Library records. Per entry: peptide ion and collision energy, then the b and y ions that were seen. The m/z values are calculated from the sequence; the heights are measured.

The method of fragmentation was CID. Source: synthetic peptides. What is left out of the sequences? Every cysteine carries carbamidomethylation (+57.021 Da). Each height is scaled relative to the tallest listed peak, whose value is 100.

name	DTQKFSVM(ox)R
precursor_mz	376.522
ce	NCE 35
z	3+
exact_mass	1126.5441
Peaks
(175.119, 9) y1; (211.115, 6) y3 2+; (217.082, 27) b2; (254.631, 6) y4 2+; (310.656, 6) b5 2+; (322.154, 24) y2
(328.165, 12) y5 2+; (345.140, 18) b3; (354.172, 12) b6 2+; (392.213, 39) y6 2+; (403.706, 3) b7 2+; (421.223, 21) y3
(456.242, 100) y7 2+; (473.235, 3) b4; (506.766, 3) y8 2+; (508.255, 55) y4

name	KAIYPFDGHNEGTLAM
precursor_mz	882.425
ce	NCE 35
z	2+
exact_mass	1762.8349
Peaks
(313.223, 3) b3; (476.287, 14) b4; (572.283, 1) b10 2+; (573.340, 1) b5; (621.291, 2) y6; (636.804, 3) b11 2+
(665.315, 2) b12 2+; (715.839, 17) b13 2+; (720.408, 2) b6; (726.317, 6) y13 2+; (735.334, 4) y7; (772.381, 44) b14 2+
(782.859, 1) y14 2+; (807.899, 100) b15 2+; (818.377, 10) y15 2+; (835.435, 15) b7; (872.393, 3) y8; (929.415, 9) y9
(1029.515, 6) b9; (1044.442, 3) y10; (1143.558, 4) b10; (1191.510, 2) y11; (1272.601, 5) b11; (1288.563, 28) y12
(1329.622, 1) b12; (1430.670, 2) b13; (1451.626, 9) y13; (1564.710, 1) y14; (1635.747, 1) y15

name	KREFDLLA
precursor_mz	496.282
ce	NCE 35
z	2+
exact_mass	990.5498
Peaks
(203.139, 4) y2; (285.203, 3) b2; (316.223, 2) y3; (338.674, 3) b5 2+; (395.216, 23) b6 2+; (414.246, 3) b3
(451.758, 100) b7 2+; (561.314, 3) b4; (676.341, 17) b5; (789.425, 24) b6; (863.462, 1) y7; (902.509, 1) b7

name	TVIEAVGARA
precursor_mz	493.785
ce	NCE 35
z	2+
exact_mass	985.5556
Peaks
(201.123, 25) b2; (246.156, 8) y2; (314.207, 11) b3; (317.193, 10) y3; (337.185, 1) y7 2+; (374.215, 46) y4
(393.727, 45) y8 2+; (443.250, 14) b4; (449.261, 100) b9 2+; (473.283, 26) y5; (514.287, 11) b5; (544.320, 25) y6
(613.356, 28) b6; (670.377, 9) b7; (673.363, 27) y7; (741.414, 8) b8; (786.447, 67) y8

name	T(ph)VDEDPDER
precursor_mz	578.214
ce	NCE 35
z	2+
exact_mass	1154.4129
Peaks
(175.119, 6) y1; (281.090, 26) b2; (304.162, 17) y2; (316.138, 3) y5 2+; (380.659, 2) y6 2+; (396.117, 12) b3
(419.188, 5) y3; (438.173, 8) y7 2+; (516.241, 89) y4; (525.159, 24) b4; (631.268, 70) y5; (640.186, 28) b5
(737.239, 4) b6; (760.311, 34) y6; (852.266, 5) b7; (875.338, 100) y7; (974.406, 6) y8; (981.308, 5) b8

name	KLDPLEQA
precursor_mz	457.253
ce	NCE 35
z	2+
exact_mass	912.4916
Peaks
(218.114, 26) y2; (242.186, 12) b2; (284.179, 3) b5 2+; (347.156, 10) y3; (348.700, 26) b6 2+; (357.213, 100) b3
(412.729, 72) b7 2+; (557.293, 67) y5; (567.350, 47) b5; (672.320, 15) y6; (696.393, 98) b6; (824.451, 34) b7